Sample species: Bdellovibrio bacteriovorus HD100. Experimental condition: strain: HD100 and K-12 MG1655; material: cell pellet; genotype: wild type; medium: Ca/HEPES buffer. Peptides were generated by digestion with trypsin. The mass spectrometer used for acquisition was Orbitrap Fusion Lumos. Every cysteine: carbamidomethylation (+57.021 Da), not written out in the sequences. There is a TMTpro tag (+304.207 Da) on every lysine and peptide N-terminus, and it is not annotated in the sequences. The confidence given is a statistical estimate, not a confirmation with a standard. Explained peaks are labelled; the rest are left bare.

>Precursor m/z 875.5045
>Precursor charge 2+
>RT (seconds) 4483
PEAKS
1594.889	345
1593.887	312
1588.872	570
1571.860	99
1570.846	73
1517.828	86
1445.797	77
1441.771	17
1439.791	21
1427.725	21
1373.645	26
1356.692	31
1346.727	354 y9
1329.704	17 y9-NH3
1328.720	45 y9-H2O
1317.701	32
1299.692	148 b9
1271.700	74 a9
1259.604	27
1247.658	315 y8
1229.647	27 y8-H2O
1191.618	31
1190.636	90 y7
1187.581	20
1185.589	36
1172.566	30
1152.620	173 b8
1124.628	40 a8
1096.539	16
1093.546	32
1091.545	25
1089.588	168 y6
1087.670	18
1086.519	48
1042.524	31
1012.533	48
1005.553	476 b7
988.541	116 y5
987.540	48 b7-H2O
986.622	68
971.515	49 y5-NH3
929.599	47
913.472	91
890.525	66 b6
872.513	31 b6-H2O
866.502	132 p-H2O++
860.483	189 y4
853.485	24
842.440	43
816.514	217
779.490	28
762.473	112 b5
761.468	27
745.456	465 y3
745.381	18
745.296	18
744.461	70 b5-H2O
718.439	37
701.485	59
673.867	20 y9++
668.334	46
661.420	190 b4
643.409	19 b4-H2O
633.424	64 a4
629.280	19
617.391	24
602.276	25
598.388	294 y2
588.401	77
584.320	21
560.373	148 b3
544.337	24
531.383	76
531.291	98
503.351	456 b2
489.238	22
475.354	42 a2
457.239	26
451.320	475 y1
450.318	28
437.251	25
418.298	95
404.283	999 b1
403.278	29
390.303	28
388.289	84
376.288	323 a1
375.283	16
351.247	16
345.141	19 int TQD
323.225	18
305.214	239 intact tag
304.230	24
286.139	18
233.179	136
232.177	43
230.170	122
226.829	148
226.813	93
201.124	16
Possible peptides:
1. VVGTTQDFFK (confident)
Mods: only the fixed ones
Calculated mass: 1748.9958 Da
Matched intensity: 61%
Cleavages seen: 9 of 9
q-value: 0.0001
Source protein: ABC-type antimicrobial peptide transporter, permease component (Bd1112, Q6MNW8)
Position in protein: 113-122
Order not shown by the fragments: none